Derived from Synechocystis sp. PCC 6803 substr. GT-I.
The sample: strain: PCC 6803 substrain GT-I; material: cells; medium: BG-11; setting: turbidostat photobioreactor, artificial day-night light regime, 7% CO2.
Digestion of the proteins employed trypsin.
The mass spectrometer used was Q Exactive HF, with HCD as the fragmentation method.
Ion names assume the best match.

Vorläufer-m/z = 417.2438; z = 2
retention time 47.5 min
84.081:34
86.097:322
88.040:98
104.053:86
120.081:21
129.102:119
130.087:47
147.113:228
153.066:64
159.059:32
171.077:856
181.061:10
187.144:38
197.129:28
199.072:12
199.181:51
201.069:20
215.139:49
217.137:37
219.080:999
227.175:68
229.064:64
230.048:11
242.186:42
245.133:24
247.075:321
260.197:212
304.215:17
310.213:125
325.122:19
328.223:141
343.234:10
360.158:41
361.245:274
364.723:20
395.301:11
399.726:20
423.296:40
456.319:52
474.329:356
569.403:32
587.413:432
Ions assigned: y1 147.113; y2 260.197; y3 361.245; y4 474.329; y5 587.413; b2 247.075; b3 360.158; y1-H2O 129.102; y1-NH3 130.087; y2-H2O 242.186; y3-H2O 343.234; y4-H2O 456.319; y5-H2O 569.403; b2-H2O 229.064; a1 88.040; a2 219.080; int. LT-CO 187.144; int. LT-H2O 197.129; int. LL-CO 199.181; int. LT 215.139; int. ML-CO 217.137; int. LL 227.175; int. ML 245.133; int. LLT-H2O 310.213; int. LLT 328.223; immonium K-NH3 84.081; immonium L/I 86.097; immonium M 104.053
Peptide call: DMLLTLK
P(correct): 0.99
PTMs: none
Explained intensity: 79%
Bond coverage: 5 of 6
From protein: Slr0013 protein (slr0013, Q55671)
Position in protein: 126-132